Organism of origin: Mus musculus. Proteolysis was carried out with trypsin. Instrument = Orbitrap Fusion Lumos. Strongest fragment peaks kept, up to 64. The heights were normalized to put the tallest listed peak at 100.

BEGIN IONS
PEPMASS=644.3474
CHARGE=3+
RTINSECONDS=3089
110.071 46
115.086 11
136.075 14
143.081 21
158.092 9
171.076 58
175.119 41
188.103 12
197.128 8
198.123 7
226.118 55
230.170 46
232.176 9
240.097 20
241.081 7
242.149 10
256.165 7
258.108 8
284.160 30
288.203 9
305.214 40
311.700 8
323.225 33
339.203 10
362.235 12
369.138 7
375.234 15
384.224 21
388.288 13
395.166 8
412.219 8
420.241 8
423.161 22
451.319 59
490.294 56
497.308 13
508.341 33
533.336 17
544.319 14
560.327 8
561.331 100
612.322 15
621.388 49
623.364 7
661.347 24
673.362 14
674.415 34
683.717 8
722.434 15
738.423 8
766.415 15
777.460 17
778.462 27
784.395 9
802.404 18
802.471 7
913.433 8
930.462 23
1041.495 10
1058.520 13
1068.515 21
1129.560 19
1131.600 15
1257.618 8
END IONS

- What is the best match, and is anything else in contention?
  [TMTpro]-GQALQAQQEEQQLR
Chance of being right: 0.99
Not ruled out: -

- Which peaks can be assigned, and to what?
  y1-NH3 at 158.092, y1 at 175.119, y2 at 288.203, whole tag at 305.214, b1 at 362.235, int. ALQA at 384.224, b2 at 490.294, a3 at 533.336, y4 at 544.319, b3 at 561.331, y5 at 673.362, b4 at 674.415, y6-H2O at 784.395, y6 at 802.404, b5 at 802.471, y7-NH3 at 913.433, y7 at 930.462, y8-NH3 at 1041.495, y8 at 1058.520, y9 at 1129.560, y10 at 1257.618

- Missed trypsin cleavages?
  Zero missed sites.